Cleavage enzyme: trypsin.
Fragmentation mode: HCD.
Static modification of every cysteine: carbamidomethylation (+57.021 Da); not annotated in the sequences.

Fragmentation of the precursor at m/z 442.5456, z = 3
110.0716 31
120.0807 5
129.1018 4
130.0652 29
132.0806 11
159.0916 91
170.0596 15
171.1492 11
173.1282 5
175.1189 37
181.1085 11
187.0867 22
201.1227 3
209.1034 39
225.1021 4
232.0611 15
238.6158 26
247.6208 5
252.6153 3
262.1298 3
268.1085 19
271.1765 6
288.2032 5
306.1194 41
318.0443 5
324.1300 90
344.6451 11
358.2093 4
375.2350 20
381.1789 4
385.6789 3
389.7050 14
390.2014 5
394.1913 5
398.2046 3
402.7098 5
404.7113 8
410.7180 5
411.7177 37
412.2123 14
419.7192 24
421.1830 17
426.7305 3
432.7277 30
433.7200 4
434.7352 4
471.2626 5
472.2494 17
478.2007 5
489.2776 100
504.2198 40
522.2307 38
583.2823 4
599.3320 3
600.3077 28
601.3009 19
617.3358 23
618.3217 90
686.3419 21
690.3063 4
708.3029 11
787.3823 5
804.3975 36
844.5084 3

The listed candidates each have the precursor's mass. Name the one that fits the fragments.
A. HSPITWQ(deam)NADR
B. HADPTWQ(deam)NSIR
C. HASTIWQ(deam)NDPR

B, namely HADPTWQ(deam)NSIR.

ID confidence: 0.99
Assigned peaks:
y1	175.12
y2	288.20
y3	375.24
y4	489.28
y5	618.32
y6	804.40
b2	209.10
b3	324.13
b4	421.18
b5	522.23
b6	708.30
y2-NH3	271.18
y3-NH3	358.21
y4-H2O	471.26
y4-NH3	472.25
y5-H2O	600.31
y6-NH3++	394.19
b3-H2O	306.12
b5-H2O	504.22
b5-H2O++	252.62
b6-H2O	690.31
a2	181.11
int SI-CO	173.13
int SI	201.12
imm H	110.07
imm W	159.09